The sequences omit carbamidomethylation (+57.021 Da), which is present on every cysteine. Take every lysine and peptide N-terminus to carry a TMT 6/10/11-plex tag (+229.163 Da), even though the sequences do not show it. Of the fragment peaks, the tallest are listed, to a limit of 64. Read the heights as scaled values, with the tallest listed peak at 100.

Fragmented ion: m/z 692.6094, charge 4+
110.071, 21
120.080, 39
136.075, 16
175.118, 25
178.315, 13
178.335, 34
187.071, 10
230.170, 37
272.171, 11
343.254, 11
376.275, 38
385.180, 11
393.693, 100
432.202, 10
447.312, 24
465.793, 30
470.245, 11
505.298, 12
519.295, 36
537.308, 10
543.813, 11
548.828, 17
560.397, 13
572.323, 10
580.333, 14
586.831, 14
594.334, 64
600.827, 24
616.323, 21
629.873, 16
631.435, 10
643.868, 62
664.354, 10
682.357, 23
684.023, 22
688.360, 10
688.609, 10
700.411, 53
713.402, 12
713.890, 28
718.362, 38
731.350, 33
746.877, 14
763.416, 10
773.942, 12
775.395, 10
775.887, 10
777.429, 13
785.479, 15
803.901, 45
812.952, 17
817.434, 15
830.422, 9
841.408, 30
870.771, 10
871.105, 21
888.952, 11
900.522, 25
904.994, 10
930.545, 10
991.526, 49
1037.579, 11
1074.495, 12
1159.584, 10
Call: AKNSAPCVIFFDEVDALCPR
Confidence in the match: 99%
PTMs: only the fixed ones
Precursor error: -5.6 ppm
Share of listed intensity explained: 33%
Cleavages seen: 13 of 19
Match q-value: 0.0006
Protein's organism: Homo sapiens
Observed mass: 2766.408 Da
Order not fixed by the main ion series: A1-A5, P6-C7, A16-L17
Interpreted peaks: y1 +R 175.118 | y2 +P 272.171 | y3 +C 432.202 | y5 +AL 616.323 | y6 +D 731.350 | y7 +V 830.422 | y9 +DE 1074.495 | b5^2 465.793 | b7^2 +PC 594.334 | b8^2 +V 643.868 | b9^2 +I 700.411 | b10^2 +F 773.942 | b12^2 +FD 904.994 | p-17^4 688.360 | internal PCVI 470.245 | imm(F) 120.080 | intact tag 230.170 | p-17^4 M+1 688.609

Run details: The sample is from Homo sapiens. Proteolysis: trypsin. The mass spectrometer used was Orbitrap Fusion Lumos, with HCD as the fragmentation method.